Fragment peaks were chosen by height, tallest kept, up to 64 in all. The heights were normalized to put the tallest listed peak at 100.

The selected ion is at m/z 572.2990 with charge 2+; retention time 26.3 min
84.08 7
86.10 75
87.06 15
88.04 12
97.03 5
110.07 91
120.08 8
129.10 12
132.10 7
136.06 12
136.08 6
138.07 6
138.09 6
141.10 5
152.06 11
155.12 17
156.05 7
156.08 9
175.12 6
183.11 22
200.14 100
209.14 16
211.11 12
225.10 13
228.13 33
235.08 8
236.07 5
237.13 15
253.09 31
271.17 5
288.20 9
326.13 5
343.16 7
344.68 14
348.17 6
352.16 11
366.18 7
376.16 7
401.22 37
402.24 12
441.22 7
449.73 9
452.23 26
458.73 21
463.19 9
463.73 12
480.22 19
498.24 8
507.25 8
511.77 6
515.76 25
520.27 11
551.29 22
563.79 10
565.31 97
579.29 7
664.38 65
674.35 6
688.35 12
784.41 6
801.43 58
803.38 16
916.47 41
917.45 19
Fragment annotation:
132.10	y1 +L
288.20	y2 +R
402.24	y3 +N
565.31	y4 +Y
664.38	y5 +V
801.43	y6 +H
401.22	y6^2
916.47	y7 +D
458.73	y7^2
228.13	b2 +NL
343.16	b3 +D
480.22	b4 +H
579.29	b5 +V
271.17	y2-17
784.41	y6-17
449.73	y7-18^2
211.11	b2-17
326.13	b3-17
463.19	b4-17
498.24	b8-17^2
87.06	a1
200.14	a2
452.23	a4
551.29	a5
563.79	p-17^2
209.14	internal-HV-28
225.10	internal-DH-28
237.13	internal-HV
253.09	internal-DH
352.16	internal-DHV
366.18	internal-LDH
86.10	L/I immonium
88.04	D immonium
110.07	H immonium
136.08	Y immonium
Top candidate: NLDHVYNRL [almost certain, 99%]
Modified residues: none
Formula: C50H78N16O15
Calculated mass: 1142.5833 Da
Precursor mass error: +0.2 ppm
Explained intensity: 76%
From protein: Leukocyte antigen CD37 (CD37, P11049)
Organism: Homo sapiens
Measured neutral mass: 1142.583 Da
Order not fixed by the main ion series: N1-L2

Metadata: The sample is from Homo sapiens. Sample conditions: material: kidney tumour tissue; clinical group: renal cell carcinoma; extract: HLA class I immunopeptides (W6/32 immunoprecipitation); fraction: 2. The peptides under study were measured in the absence of a protease digestion step. Instrument | Q Exactive HF.